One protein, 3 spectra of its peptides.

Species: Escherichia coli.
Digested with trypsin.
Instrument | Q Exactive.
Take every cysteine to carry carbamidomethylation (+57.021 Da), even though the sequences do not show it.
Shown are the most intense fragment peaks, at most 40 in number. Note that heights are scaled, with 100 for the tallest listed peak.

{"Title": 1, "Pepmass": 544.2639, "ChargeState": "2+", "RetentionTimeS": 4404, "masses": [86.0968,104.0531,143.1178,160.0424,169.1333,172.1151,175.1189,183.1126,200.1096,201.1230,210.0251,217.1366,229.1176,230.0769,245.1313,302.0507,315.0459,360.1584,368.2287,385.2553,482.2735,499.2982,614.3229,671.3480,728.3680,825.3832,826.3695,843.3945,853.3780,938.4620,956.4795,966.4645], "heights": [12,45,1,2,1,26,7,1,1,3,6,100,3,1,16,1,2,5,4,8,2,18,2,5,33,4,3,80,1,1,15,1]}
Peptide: MLDGGDNPLR
Confidence in the match: 99%
Other contenders: n/a
Labelled peaks: 217.1366 (a(2)), 843.3945 (y(8)), 104.0531 (imm(M)), 728.3680 (y(7)), 499.2982 (y(4)), 245.1313 (b(2)), 956.4795 (y(9)), 86.0968 (imm(L/I)), 385.2553 (y(3)), 175.1189 (y(1)), 671.3480 (y(6)), 360.1584 (b(3)), 368.2287 (y(3)-NH3), 825.3832 (y(8)-H2O), 826.3695 (y(8)-NH3), 229.1176 (internal LD), 201.1230 (internal LD-CO), 614.3229 (y(5)), 482.2735 (y(4)-NH3), 938.4620 (y(9)-H2O), 230.0769 (internal DN)

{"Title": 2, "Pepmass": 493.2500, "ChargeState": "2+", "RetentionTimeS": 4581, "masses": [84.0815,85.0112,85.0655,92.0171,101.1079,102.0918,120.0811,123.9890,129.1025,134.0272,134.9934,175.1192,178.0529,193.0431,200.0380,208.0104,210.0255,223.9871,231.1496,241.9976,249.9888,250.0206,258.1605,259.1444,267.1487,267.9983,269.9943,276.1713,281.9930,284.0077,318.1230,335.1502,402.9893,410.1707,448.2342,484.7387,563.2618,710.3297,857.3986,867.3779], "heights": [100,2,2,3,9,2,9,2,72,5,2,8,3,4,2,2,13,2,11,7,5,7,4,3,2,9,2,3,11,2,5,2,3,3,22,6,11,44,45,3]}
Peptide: KFFDICR
Confidence in the match: 99%
Other contenders: n/a
Labelled peaks: 84.0815 (imm(K-NH3)), 857.3986 (y(6)), 710.3297 (y(5)), 448.2342 (y(3)), 563.2618 (y(4)), 101.1079 (a(1)), 120.0811 (imm(F)), 175.1192 (y(1)), 484.7387 (precursor-NH3^2), 318.1230 (y(2)-NH3), 258.1605 (b(2)-H2O), 276.1713 (b(2)), 259.1444 (b(2)-NH3), 410.1707 (internal FFD), 335.1502 (y(2))

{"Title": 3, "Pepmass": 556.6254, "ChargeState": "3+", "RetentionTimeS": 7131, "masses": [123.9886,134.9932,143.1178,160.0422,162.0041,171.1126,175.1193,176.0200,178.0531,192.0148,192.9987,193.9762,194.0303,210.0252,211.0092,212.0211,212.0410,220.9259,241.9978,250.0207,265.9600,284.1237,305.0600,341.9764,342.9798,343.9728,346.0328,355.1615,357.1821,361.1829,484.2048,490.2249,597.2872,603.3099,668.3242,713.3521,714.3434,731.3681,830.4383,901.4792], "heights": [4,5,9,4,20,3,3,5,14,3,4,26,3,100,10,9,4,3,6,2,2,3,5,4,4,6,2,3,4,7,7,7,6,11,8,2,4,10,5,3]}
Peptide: GLPEGAEIAVQLEGER
Confidence in the match: 99%
Other contenders: n/a
Labelled peaks: 603.3099 (y(5)), 731.3681 (y(6)), 143.1178 (a(2)), 490.2249 (y(4)), 484.2048 (internal PEGAE), 361.1829 (y(3)), 597.2872 (internal PEGAEI), 830.4383 (y(7)), 714.3434 (y(6)-NH3), 357.1821 (y(6)-H2O^2), 901.4792 (y(8)), 284.1237 (internal PEG), 175.1193 (y(1)), 355.1615 (internal PEGA), 171.1126 (b(2)), 713.3521 (y(6)-H2O)

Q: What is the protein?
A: Beta sliding clamp (dnaN, P0A990).

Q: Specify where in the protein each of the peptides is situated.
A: KFFDICR (74-80), GLPEGAEIAVQLEGER (81-96), MLDGGDNPLR (206-215).

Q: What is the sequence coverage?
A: Covered: 33 of 366 residues = 9%.